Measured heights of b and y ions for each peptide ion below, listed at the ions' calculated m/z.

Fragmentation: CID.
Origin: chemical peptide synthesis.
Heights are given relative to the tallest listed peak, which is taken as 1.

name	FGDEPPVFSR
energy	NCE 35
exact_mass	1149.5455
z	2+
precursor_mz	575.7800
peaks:
* 175.119,0.005 y1
* 205.097,0.029 b2
* 262.151,0.038 y2
* 303.174,0.012 y5(2+)
* 320.124,0.135 b3
* 351.700,0.143 y6(2+)
* 409.219,0.129 y3
* 416.222,0.006 y7(2+)
* 449.167,0.475 b4
* 473.735,0.021 y8(2+)
* 502.246,0.007 y9(2+)
* 508.288,0.011 y4
* 546.219,0.040 b5
* 605.341,0.098 y5
* 643.272,0.004 b6
* 702.393,1.000 y6
* 742.341,0.084 b7
* 831.436,0.069 y7
* 889.409,0.028 b8
* 946.463,0.054 y8
* 976.441,0.007 b9
* 1003.484,0.026 y9
//

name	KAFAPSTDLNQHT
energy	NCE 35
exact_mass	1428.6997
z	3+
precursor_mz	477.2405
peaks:
* 129.066,0.001 y2(2+)
* 193.095,0.002 y3(2+)
* 200.139,0.009 b2
* 250.117,0.072 y4(2+)
* 257.124,0.057 y2
* 258.152,0.037 b5(2+)
* 301.668,0.036 b6(2+)
* 306.659,0.169 y5(2+)
* 347.208,0.071 b3
* 352.192,0.027 b7(2+)
* 364.172,0.228 y6(2+)
* 385.183,0.199 y3
* 409.706,0.281 b8(2+)
* 414.696,0.238 y7(2+)
* 418.245,0.436 b4
* 499.226,1.000 y4
* 506.738,0.134 y9(2+)
* 515.298,0.091 b5
* 523.269,0.139 b10(2+)
* 542.257,0.038 y10(2+)
* 587.299,0.115 b11(2+)
* 602.330,0.143 b6
* 612.310,0.259 y5
* 615.791,0.021 y11(2+)
* 651.310,0.068 y12(2+)
* 655.828,0.141 b12(2+)
* 703.377,0.120 b7
* 727.337,0.199 y6
* 818.404,0.253 b8
* 828.385,0.030 y7
* 915.417,0.010 y8
* 931.488,0.042 b9
* 1012.469,0.001 y9
* 1045.531,0.002 b10
* 1083.506,0.001 y10
//

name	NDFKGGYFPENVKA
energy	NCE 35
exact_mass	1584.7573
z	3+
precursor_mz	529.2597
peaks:
* 159.113,0.002 y3(2+)
* 216.134,0.001 y4(2+)
* 218.150,0.030 y2
* 230.077,0.025 b2
* 253.124,0.011 b4(2+)
* 310.145,0.020 b6(2+)
* 317.218,0.038 y3
* 329.182,0.336 y6(2+)
* 377.146,0.029 b3
* 391.677,0.029 b7(2+)
* 402.716,0.092 y7(2+)
* 431.261,0.035 y4
* 465.211,0.133 b8(2+)
* 484.248,1.000 y8(2+)
* 505.241,0.059 b4
* 513.738,0.101 b9(2+)
* 541.269,0.015 y10(2+)
* 560.304,0.033 y5
* 562.262,0.004 b5
* 578.259,0.011 b10(2+)
* 605.317,0.049 y11(2+)
* 619.283,0.012 b6
* 635.280,0.012 b11(2+)
* 657.357,0.327 y6
* 678.851,0.152 y12(2+)
* 684.815,0.038 b12(2+)
* 736.364,0.065 y13(2+)
* 748.862,0.052 b13(2+)
* 782.347,0.098 b7
* 804.425,0.019 y7
* 929.415,0.089 b8
* 967.488,0.009 y8
* 1081.531,0.001 y10
* 1368.622,0.001 b12
//

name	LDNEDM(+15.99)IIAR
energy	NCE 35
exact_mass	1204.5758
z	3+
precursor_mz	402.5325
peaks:
* 175.119,0.171 y1
* 180.124,0.004 y3(2+)
* 229.118,0.049 b2
* 246.156,0.351 y2
* 343.161,0.020 b3
* 359.240,1.000 y3
* 432.218,0.080 y7(2+)
* 472.204,0.016 b4
* 472.324,0.016 y4
* 489.240,0.047 y8(2+)
* 546.753,0.040 y9(2+)
* 587.231,0.018 b5
* 619.360,0.054 y5
* 734.387,0.001 y6
* 847.350,0.012 b7
* 960.434,0.001 b8
//

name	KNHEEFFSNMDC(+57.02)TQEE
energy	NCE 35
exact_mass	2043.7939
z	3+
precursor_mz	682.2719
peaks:
* 243.145,0.010 b2
* 255.127,0.007 b4(2+)
* 277.103,0.051 y2
* 380.204,0.014 b3
* 393.182,0.040 b6(2+)
* 405.162,0.024 y3
* 466.717,0.151 b7(2+)
* 506.209,0.023 y4
* 509.247,0.049 b4
* 510.233,0.065 b8(2+)
* 567.254,0.193 b9(2+)
* 632.774,0.515 b10(2+)
* 638.289,0.161 b5
* 666.240,0.092 y5
* 690.288,0.034 b11(2+)
* 770.303,0.182 b12(2+)
* 781.267,0.064 y6
* 785.358,0.047 b6
* 820.827,0.234 b13(2+)
* 884.856,0.995 b14(2+)
* 901.835,0.071 y14(2+)
* 912.307,0.045 y7
* 932.426,0.038 b7
* 949.378,1.000 b15(2+)
* 958.857,0.198 y15(2+)
* 1019.458,0.015 b8
* 1026.350,0.026 y8
* 1113.382,0.045 y9
* 1133.501,0.019 b9
* 1260.451,0.030 y10
* 1264.542,0.005 b10
* 1407.519,0.001 y11
//

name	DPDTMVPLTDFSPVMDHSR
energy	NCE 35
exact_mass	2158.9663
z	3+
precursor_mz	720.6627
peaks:
* 213.087,0.012 b2
* 262.151,0.009 y2
* 328.114,0.029 b3
* 399.210,0.019 y3
* 421.203,0.053 y7(2+)
* 429.162,0.073 b4
* 464.719,0.020 y8(2+)
* 514.237,0.021 y4
* 538.253,0.035 y9(2+)
* 560.202,0.115 b5
* 595.767,0.017 y10(2+)
* 645.277,0.042 y5
* 646.290,0.081 y11(2+)
* 659.271,0.310 b6
* 744.346,0.007 y6
* 751.359,1.000 y13(2+)
* 756.323,0.010 b7
* 841.398,0.102 y7
* 866.413,0.297 y15(2+)
* 869.407,0.018 b8
* 916.937,0.138 y16(2+)
* 928.431,0.049 y8
* 949.919,0.014 b17(2+)
* 970.455,0.013 b9
* 974.451,0.165 y17(2+)
* 1022.977,0.012 y18(2+)
* 1075.499,0.025 y9
* 1085.482,0.021 b10
* 1190.526,0.005 y10
* 1232.550,0.003 b11
* 1291.574,0.003 y11
* 1319.582,0.004 b12
* 1404.658,0.002 y12
* 1501.710,0.006 y13
* 1761.771,0.001 b16
//

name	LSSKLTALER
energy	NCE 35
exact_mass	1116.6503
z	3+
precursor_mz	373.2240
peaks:
* 152.584,0.001 y2(2+)
* 175.119,0.032 y1
* 201.123,0.206 b2
* 208.629,0.001 b4(2+)
* 244.645,0.046 y4(2+)
* 265.171,0.004 b5(2+)
* 288.155,0.004 b3
* 304.162,0.172 y2
* 315.695,0.063 b6(2+)
* 351.711,0.562 y6(2+)
* 407.755,0.021 b8(2+)
* 416.250,0.059 b4
* 417.246,0.207 y3
* 459.274,1.000 y8(2+)
* 472.277,0.008 b9(2+)
* 488.283,0.135 y4
* 529.334,0.023 b5
* 589.330,0.060 y5
* 630.382,0.030 b6
* 701.419,0.059 b7
* 702.414,0.089 y6
* 814.503,0.002 b8
* 830.509,0.005 y7
//

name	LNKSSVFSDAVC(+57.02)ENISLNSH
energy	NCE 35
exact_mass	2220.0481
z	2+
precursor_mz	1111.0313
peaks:
* 356.229,0.032 b3
* 357.152,0.185 y3
* 443.261,0.083 b4
* 470.236,0.086 y4
* 530.293,0.133 b5
* 557.268,0.484 y5
* 622.290,0.030 y11(2+)
* 629.362,0.231 b6
* 670.352,0.306 y6
* 719.338,0.148 b13(2+)
* 723.320,0.141 y13(2+)
* 776.359,0.362 b14(2+)
* 776.430,0.362 b7
* 784.395,0.316 y7
* 846.388,0.212 y15(2+)
* 863.462,0.382 b8
* 876.417,0.270 b16(2+)
* 913.437,0.251 y8
* 932.959,0.159 b17(2+)
* 933.420,0.088 y17(2+)
* 978.489,0.889 b9
* 989.981,0.214 b18(2+)
* 997.468,0.673 y18(2+)
* 1049.526,0.551 b10
* 1054.489,0.395 y19(2+)
* 1073.468,1.000 y9
* 1148.595,0.606 b11
* 1172.536,0.316 y10
* 1243.574,0.792 y11
* 1308.625,0.154 b12
* 1358.600,0.268 y12
* 1437.668,0.207 b13
* 1445.633,0.726 y13
* 1592.701,0.496 y14
* 1664.795,0.240 b15
* 1691.769,0.242 y15
* 1751.827,0.086 b16
* 1778.801,0.167 y16
* 1864.911,0.136 b17
* 1865.833,0.267 y17
//

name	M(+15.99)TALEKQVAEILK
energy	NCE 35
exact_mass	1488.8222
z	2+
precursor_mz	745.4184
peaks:
* 249.090,0.334 b2
* 260.197,0.315 y2
* 320.127,0.300 b3
* 373.281,0.357 y3
* 433.212,0.203 b4
* 459.242,0.038 b8(2+)
* 494.760,0.094 b9(2+)
* 502.324,0.326 y4
* 529.316,0.096 y9(2+)
* 559.282,0.456 b10(2+)
* 562.254,0.297 b5
* 573.361,0.523 y5
* 585.858,0.179 y10(2+)
* 615.824,0.344 b11(2+)
* 621.377,0.703 y11(2+)
* 671.901,0.270 y12(2+)
* 672.366,0.586 b12(2+)
* 672.429,0.586 y6
* 690.349,0.268 b6
* 800.488,0.785 y7
* 818.408,0.179 b7
* 917.476,0.244 b8
* 928.583,1.000 y8
* 988.513,0.249 b9
* 1057.625,0.823 y9
* 1117.556,0.622 b10
* 1170.709,0.560 y10
* 1230.640,0.551 b11
* 1241.746,0.193 y11
* 1342.794,0.065 y12
* 1343.724,0.403 b12
//

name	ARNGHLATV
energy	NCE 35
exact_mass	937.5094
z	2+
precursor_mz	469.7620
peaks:
* 200.109,0.005 b4(2+)
* 219.134,0.156 y2
* 228.146,0.011 b2
* 270.661,0.006 y5(2+)
* 290.171,0.037 y3
* 299.171,0.012 y6(2+)
* 325.180,0.240 b6(2+)
* 342.188,0.015 b3
* 356.193,0.003 y7(2+)
* 360.699,0.802 b7(2+)
* 399.210,0.010 b4
* 403.255,0.039 y4
* 411.222,1.000 b8(2+)
* 434.243,0.078 y8(2+)
* 536.269,0.216 b5
* 540.314,0.010 y5
* 597.336,0.021 y6
* 649.353,0.236 b6
* 711.378,0.017 y7
* 720.390,0.238 b7
* 821.438,0.026 b8
* 867.480,0.003 y8
//

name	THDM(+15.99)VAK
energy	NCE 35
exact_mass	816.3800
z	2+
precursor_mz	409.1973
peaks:
* 147.113,0.293 y1
* 218.150,0.082 y2
* 239.114,0.226 b2
* 290.144,0.096 y5(2+)
* 336.145,0.090 b6(2+)
* 354.141,0.144 b3
* 358.673,0.532 y6(2+)
* 464.254,0.144 y4
* 501.176,0.181 b4
* 579.281,0.688 y5
* 600.245,0.198 b5
* 671.282,1.000 b6
//